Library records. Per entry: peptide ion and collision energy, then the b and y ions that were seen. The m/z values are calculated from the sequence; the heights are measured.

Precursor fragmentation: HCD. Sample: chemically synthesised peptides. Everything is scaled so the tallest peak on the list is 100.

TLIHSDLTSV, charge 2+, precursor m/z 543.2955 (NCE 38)
• 118.086 / 66 "y1"
• 205.118 / 100 "y2"
• 215.139 / 37 "b2"
• 334.174 / 6 "b6²⁺"
• 465.282 / 28 "b4"
• 552.314 / 15 "b5"
• 667.341 / 81 "b6"
• 780.425 / 21 "b7"
• 881.473 / 4 "b8"

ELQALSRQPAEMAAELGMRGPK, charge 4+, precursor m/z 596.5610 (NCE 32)
• 147.113 / 18 "y1"
• 243.134 / 22 "b2"
• 244.166 / 30 "y2"
• 301.187 / 9 "y3"
• 323.179 / 8 "y6²⁺"
• 371.193 / 9 "b3"
• 379.721 / 22 "y7²⁺"
• 444.242 / 20 "y8²⁺"
• 479.761 / 25 "y9²⁺"
• 486.579 / 11 "y14³⁺"
• 515.279 / 16 "y10²⁺"
• 580.799 / 29 "y11²⁺"
• 581.299 / 38 "y16³⁺"
• 610.310 / 83 "y17³⁺"
• 642.346 / 8 "b6"
• 645.350 / 90 "y6"
• 648.005 / 58 "y18³⁺"
• 671.684 / 100 "y19³⁺"
• 680.839 / 14 "y13²⁺"
• 714.370 / 51 "y20³⁺"
• 729.366 / 38 "y14²⁺"
• 758.434 / 52 "y7"
• 793.395 / 15 "y15²⁺"
• 871.445 / 9 "y16²⁺"
• 887.477 / 38 "y8"
• 958.514 / 32 "y9"
• 971.503 / 8 "y18²⁺"
• 1029.551 / 20 "y10"
• 1160.591 / 9 "y11"

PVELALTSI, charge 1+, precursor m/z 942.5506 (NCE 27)
• 197.128 / 12 "b2"
• 219.134 / 2 "y2"
• 320.182 / 3 "y3"
• 326.171 / 54 "b3"
• 433.266 / 2 "y4"
• 439.255 / 49 "b4"
• 504.303 / 1 "y5"
• 510.292 / 100 "b5"
• 617.387 / 3 "y6"
• 623.376 / 56 "b6"
• 724.424 / 24 "b7"
• 746.429 / 2 "y7"
• 811.456 / 8 "b8"

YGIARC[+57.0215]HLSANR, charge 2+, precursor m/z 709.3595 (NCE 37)
• 175.119 / 100 "y1"
• 221.092 / 18 "b2"
• 289.162 / 10 "y2"
• 334.176 / 20 "b3"
• 360.199 / 11 "y3"
• 429.706 / 20 "b7²⁺"
• 447.231 / 42 "y4"
• 486.248 / 15 "b8²⁺"
• 507.257 / 11 "y8²⁺"
• 529.764 / 20 "b9²⁺"
• 560.315 / 34 "y5"
• 561.314 / 17 "b5"
• 565.282 / 12 "b10²⁺"
• 627.828 / 7 "y11²⁺"
• 697.374 / 33 "y6"
• 721.345 / 13 "b6"
• 857.405 / 64 "y7"
• 858.404 / 47 "b7"
• 971.488 / 17 "b8"
• 1129.557 / 9 "b10"
• 1243.600 / 28 "b11"

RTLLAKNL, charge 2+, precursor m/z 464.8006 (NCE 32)
• 132.102 / 6 "y1"
• 246.145 / 23 "y2"
• 258.156 / 1 "b2"
• 342.232 / 4 "b6²⁺"
• 371.240 / 8 "b3"
• 374.240 / 8 "y3"
• 399.253 / 47 "b7²⁺"
• 445.277 / 2 "y4"
• 484.324 / 31 "b4"
• 555.361 / 81 "b5"
• 683.456 / 100 "b6"
• 797.499 / 4 "b7"

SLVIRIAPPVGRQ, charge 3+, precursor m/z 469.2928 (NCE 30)
• 147.076 / 3 "y1"
• 201.123 / 18 "b2"
• 278.664 / 7 "y5²⁺"
• 285.192 / 4 "b5²⁺"
• 300.192 / 2 "b3"
• 327.190 / 27 "y6²⁺"
• 341.734 / 2 "b6²⁺"
• 360.199 / 8 "y3"
• 377.253 / 2 "b7²⁺"
• 425.779 / 3 "b8²⁺"
• 459.267 / 9 "y4"
• 497.301 / 3 "y9²⁺"
• 553.843 / 29 "y10²⁺"
• 556.320 / 41 "y5"
• 569.377 / 8 "b5"
• 603.378 / 100 "y11²⁺"
• 653.373 / 25 "y6"
• 659.919 / 3 "y12²⁺"
• 682.461 / 7 "b6"
• 724.410 / 2 "y7"
• 753.498 / 21 "b7"
• 837.494 / 2 "y8"

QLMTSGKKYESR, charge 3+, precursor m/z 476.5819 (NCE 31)
• 175.119 / 6 "y1"
• 242.150 / 6 "b2"
• 262.151 / 30 "y2"
• 277.632 / 2 "y4²⁺"
• 341.680 / 14 "y5²⁺"
• 373.190 / 3 "b3"
• 391.194 / 14 "y3"
• 405.727 / 6 "y6²⁺"
• 434.238 / 21 "y7²⁺"
• 477.754 / 63 "y8²⁺"
• 519.276 / 9 "b9²⁺"
• 528.278 / 100 "y9²⁺"
• 554.257 / 48 "y4"
• 593.798 / 92 "y10²⁺"
• 650.340 / 12 "y11²⁺"
• 682.352 / 23 "y5"
• 810.447 / 1 "y6"
• 867.468 / 3 "y7"
• 954.500 / 4 "y8"
• 1055.548 / 2 "y9"

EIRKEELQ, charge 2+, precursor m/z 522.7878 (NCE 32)
• 147.076 / 100 "y1"
• 243.134 / 5 "b2"
• 260.160 / 15 "y2"
• 393.211 / 7 "b6²⁺"
• 399.235 / 2 "b3"
• 449.753 / 14 "b7²⁺"
• 458.267 / 15 "y7²⁺"
• 527.330 / 5 "b4"
• 656.373 / 16 "b5"
• 785.415 / 44 "b6"
• 802.442 / 4 "y6"
• 898.499 / 39 "b7"

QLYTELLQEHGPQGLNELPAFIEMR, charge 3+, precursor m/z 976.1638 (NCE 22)
• 242.150 / 19 "b2"
• 405.213 / 10 "b3"
• 432.226 / 14 "y7²⁺"
• 769.386 / 5 "b13²⁺"
• 797.897 / 5 "b14²⁺"
• 836.430 / 5 "y15²⁺"
• 854.439 / 10 "b15²⁺"
• 863.444 / 100 "y7"
• 911.460 / 5 "b16²⁺"
• 969.481 / 10 "y17²⁺"
• 1032.523 / 24 "b18²⁺"
• 1033.510 / 33 "y18²⁺"
• 1090.052 / 14 "y19²⁺"
• 1105.571 / 10 "y9"
• 1146.594 / 10 "y20²⁺"
• 1211.115 / 5 "y21²⁺"
• 1219.614 / 19 "y10"
• 1261.639 / 10 "y22²⁺"
• 1343.171 / 19 "y23²⁺"
• 1389.719 / 5 "y12"